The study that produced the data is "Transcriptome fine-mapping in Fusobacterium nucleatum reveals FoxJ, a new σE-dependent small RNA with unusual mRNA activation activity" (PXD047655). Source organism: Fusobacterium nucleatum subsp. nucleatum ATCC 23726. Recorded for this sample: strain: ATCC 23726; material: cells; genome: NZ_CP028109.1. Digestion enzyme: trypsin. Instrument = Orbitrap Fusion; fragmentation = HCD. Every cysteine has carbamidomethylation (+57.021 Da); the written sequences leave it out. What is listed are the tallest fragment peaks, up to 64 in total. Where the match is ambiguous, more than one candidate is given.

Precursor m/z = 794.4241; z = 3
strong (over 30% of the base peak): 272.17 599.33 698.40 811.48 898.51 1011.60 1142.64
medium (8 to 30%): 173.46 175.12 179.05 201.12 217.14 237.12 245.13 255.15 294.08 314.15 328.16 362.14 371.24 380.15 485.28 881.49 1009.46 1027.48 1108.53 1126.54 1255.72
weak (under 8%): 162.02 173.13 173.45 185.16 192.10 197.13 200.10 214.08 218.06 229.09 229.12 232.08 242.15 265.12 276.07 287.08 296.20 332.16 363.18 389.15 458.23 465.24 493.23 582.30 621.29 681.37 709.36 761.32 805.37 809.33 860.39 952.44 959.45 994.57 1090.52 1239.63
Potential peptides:
  YTDLQTTFGVIMLSLVNNVPR [confident]
Mass error: +1.8 ppm
Intensity explained: 81%
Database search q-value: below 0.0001
Species: Fusobacterium nucleatum
Peak assignments:
173.13 internal-LS-CO
175.12 y1
197.13 internal-VP
201.12 internal-LS
217.14 internal-IM-CO
229.09 internal-NN
229.12 internal-DL
237.12 a2
242.15 internal-LQ
245.13 internal-IM
255.15 y2-NH3
265.12 b2
272.17 y2
314.15 internal-MLS-H2O
328.16 internal-VNN
332.16 internal-MLS
362.14 b3-H2O
371.24 y3
380.15 b3
458.23 internal-TDLQ
465.24 a4
485.28 y4
493.23 b4
582.30 y5-NH3
599.33 y5
621.29 b5
681.37 y6-NH3
698.40 y6
805.37 b7-H2O
811.48 y7
881.49 y8-NH3
898.51 y8
952.44 b8-H2O
994.57 y9-NH3
1009.46 b9-H2O
1011.60 y9
1027.48 b9
1108.53 b10-H2O
1126.54 b10
1142.64 y10
1239.63 b11
1255.72 y11